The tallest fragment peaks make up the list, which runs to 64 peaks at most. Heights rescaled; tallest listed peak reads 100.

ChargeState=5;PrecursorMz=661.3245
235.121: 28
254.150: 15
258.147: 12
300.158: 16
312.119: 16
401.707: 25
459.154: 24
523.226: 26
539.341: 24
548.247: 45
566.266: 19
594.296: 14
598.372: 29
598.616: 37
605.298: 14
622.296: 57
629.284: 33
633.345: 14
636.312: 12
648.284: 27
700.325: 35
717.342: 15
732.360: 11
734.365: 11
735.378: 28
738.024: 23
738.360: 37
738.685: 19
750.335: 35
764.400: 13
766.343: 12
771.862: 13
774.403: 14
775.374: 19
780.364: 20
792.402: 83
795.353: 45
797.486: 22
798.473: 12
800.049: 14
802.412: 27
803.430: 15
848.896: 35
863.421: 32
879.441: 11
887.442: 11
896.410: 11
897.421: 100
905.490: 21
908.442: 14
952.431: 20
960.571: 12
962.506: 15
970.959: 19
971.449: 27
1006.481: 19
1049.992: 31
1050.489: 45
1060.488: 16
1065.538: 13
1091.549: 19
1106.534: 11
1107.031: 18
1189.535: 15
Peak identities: 802.41 = y7, 401.71 = y7 2+, 1060.49 = y9 +EE, 1189.54 = y10 +E, 780.36 = y13 2+ +QEL, 848.90 = y14 2+ +H, 566.27 = y14 3+, 897.42 = y15 2+ +P, 598.62 = y15 3+, 970.96 = y16 2+ +F, 1006.48 = y17 2+ +A, 1049.99 = y18 2+ +S, 700.33 = y18 3+, 1106.53 = y19 2+ +L, 738.02 = y19 3+, 800.05 = y21 3+ +GE, 523.23 = b5, 622.30 = b6 +V, 735.38 = b7 +L, 792.40 = b8 +G, 905.49 = b9 +L, 962.51 = b10 +G, 1091.55 = b11 +E, 775.37 = b8-NH3, 594.30 = a6, 235.12 = internal PH, 300.16 = internal LGE, 738.36 = y19 3+ iso1, 1050.49 = y18 2+ iso1, 1107.03 = y19 2+ iso1
Rank 1: EAHGQVLGLGELSAFPHQELEEEPRSEEGK
Confidence: firm, 99%
Modified residues: none | Elemental formula: C142H220N40O51 | Theoretical neutral mass: 3301.5851 Da | Mass error: +0.3 ppm | Bonds covered: 16 of 29 | Protein's organism: Homo sapiens | Measured neutral mass: 3301.586 Da

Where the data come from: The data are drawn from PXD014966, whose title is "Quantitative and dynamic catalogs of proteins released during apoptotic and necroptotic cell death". Organism(s): Homo sapiens. Sample conditions: time: 7 h; method: label-free. The digesting enzyme was trypsin. The spectra were recorded with HCD fragmentation.